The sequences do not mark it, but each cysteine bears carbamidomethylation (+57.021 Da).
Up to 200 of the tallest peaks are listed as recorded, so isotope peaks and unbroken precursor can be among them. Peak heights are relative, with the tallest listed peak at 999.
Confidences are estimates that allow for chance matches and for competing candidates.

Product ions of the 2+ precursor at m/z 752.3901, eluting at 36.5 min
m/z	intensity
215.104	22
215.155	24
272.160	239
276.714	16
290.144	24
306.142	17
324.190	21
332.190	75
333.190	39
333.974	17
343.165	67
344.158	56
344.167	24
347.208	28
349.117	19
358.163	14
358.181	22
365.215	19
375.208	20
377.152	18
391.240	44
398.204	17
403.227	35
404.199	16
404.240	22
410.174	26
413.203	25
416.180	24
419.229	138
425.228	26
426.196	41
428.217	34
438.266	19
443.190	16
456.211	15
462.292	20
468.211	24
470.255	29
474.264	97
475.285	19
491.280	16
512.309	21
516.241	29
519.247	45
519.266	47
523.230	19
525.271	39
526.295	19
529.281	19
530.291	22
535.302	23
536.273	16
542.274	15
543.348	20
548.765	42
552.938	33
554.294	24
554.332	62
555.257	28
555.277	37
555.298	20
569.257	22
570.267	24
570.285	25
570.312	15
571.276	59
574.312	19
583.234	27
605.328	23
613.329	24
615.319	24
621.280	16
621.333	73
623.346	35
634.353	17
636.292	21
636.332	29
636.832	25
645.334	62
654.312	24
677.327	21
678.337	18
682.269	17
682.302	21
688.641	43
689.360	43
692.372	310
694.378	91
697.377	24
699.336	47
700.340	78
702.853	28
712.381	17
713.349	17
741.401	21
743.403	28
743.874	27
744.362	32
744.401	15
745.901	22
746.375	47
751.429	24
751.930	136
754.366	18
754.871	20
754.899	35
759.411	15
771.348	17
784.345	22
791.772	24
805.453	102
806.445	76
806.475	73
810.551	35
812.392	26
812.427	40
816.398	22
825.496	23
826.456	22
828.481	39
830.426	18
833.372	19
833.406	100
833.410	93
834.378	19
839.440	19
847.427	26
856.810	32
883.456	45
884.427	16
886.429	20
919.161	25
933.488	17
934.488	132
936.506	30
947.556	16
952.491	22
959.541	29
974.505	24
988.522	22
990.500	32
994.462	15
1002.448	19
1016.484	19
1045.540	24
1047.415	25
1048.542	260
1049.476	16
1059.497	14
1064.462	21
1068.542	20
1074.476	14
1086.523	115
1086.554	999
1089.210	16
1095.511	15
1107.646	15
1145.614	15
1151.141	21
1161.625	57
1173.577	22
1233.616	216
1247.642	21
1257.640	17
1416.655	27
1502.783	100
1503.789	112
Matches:
#1 VDQLNEIAFAAGQK - 99%
PTMs: none; Elemental formula: C66H106N18O22; Explained intensity: 22%; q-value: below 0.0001; Observed mass: 1502.766 Da
Peak assignments:
692.37	y7
1048.54	y10
934.49	y9
805.45	y8
474.26	y5
332.19	y3
621.33	y6
343.17	b3
645.33	y12++
1161.63	y11
699.34	b6
883.46	b8
812.43	b7
403.23	y4
636.33	y12-H2O++
743.40	prec-H2O++
702.85	y13++
743.87	prec-NH3++
570.29	b5
636.83	y12-H2O++ iso1
344.17	b3 iso1
215.10	b2
682.30	b6-NH3
Probable second peptide in the scan: SALFPGVSGAVSEQR/2 at m/z 752.89, with b3 272.16, b4 419.23, y4 519.25, y6 689.36, y7 746.38, y8 833.41, y11 1086.55, y12 1233.62

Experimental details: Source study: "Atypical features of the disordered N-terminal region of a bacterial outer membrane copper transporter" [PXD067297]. Source organism: Caulobacter vibrioides NA1000. Recorded for this sample: strain: NA1000; medium: PYE. The sample was digested using trypsin. Instrument used: timsTOF Pro.